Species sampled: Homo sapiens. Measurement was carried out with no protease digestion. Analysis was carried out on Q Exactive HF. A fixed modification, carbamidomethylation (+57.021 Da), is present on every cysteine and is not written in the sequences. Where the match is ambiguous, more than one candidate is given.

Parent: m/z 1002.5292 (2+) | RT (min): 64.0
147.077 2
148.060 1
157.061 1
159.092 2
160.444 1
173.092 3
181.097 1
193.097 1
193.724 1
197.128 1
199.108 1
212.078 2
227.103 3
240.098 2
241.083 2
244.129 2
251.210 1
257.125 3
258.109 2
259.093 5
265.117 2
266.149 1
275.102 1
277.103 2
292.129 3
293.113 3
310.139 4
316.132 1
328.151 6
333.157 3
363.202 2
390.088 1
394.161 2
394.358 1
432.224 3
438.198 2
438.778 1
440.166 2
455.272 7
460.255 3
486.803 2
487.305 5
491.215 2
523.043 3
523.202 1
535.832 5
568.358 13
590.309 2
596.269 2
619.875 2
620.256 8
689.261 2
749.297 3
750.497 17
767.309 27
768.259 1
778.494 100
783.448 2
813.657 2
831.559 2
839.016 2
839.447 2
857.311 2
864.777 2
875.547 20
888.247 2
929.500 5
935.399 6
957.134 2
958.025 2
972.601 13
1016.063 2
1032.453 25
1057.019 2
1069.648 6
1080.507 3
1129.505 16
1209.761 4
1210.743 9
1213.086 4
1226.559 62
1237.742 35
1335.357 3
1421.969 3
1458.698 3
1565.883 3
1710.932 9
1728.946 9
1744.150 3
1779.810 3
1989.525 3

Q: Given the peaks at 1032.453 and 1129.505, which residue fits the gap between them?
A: With a residue mass of 97.053, proline (P) matches the gap of 97.052.

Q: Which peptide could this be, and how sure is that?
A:
* GIQRIPLPPPPAPETYEE	99%

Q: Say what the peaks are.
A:
y_1	148.060
internal-PE-CO	199.108
internal-PE	227.103
y_2-H2O	259.093
internal-TY	265.117
internal-PPA	266.149
internal-YE-H2O	275.102
y_2	277.103
internal-YE	293.113
internal-PET-H2O	310.139
internal-PET	328.151
internal-PPPA	363.202
internal-ETY	394.161
y_3	440.166
b_4	455.272
internal-PPPPA	460.255
b_9²⁺	486.803
internal-PETY	491.215
y_4-H2O	523.202
b_5	568.358
internal-PETYE	620.256
y_6-H2O	749.297
a_7	750.497
y_6	767.309
b_7	778.494
b_8	875.547
y_8	935.399
b_9	972.601
y_9	1032.453
b_10	1069.648
y_10	1129.505
y_11	1226.559
b_12	1237.742
b_16-NH3	1710.932